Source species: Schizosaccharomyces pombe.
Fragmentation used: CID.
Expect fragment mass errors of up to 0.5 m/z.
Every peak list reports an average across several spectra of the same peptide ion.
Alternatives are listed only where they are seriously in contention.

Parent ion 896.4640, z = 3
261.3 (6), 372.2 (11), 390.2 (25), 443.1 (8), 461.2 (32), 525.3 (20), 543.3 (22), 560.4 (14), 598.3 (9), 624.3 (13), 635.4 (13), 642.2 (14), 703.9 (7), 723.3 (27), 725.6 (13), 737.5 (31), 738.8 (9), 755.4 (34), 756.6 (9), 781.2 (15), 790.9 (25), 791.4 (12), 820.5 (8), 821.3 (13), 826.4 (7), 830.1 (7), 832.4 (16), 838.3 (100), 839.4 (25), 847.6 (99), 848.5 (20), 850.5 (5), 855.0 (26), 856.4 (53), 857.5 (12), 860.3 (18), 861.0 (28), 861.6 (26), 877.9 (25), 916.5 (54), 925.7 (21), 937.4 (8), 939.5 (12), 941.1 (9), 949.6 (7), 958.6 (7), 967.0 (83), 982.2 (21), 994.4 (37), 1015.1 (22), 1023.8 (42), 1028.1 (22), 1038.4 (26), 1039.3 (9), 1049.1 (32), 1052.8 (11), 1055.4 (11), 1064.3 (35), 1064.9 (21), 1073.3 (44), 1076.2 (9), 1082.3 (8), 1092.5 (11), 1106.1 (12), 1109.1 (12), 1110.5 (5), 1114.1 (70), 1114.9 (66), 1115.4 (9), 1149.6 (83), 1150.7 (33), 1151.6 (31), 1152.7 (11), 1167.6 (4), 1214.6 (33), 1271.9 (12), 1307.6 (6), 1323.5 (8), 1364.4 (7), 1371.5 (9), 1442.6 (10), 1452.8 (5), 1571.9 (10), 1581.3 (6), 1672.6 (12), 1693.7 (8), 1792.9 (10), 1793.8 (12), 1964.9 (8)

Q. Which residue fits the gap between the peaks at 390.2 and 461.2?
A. The distance between the peaks is 71.0, which fits the residue mass of alanine (A), 71.0.

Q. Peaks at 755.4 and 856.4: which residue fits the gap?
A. The observed gap, 101.0, agrees with the residue mass of threonine (T), 101.0.

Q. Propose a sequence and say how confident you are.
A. ETGVGVVLTPEQIEQLVGDYVAENK 98%

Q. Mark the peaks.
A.
mz,ion
372.2,y3-H2O
390.2,y3
443.1,y4-H2O
461.2,y4
525.3,b6-H2O
543.3,b6
624.3,b7-H2O
642.2,b7
723.3,y6
755.4,b8
756.6,b8 M+1
790.9,b15(2+)
821.3,y7-NH3
838.3,y7
839.4,y7 M+1
847.6,b16(2+)
856.4,b9
857.5,b9 M+1
916.5,y16(2+)
925.7,b18(2+)
967.0,y17(2+)
994.4,y9
1023.8,y18(2+)
1055.4,b20-H2O(2+)
1064.3,b20(2+)
1073.3,y19(2+)
1114.1,b21(2+)
1149.6,b22(2+)
1214.6,b23(2+)
1452.8,b14
1693.7,b16
1792.9,b17
1793.8,b17 M+1
1964.9,b19

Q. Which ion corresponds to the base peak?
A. For m/z 838.3, the assignment is y7: the last 7 residues (DYVAENK), charge 1+.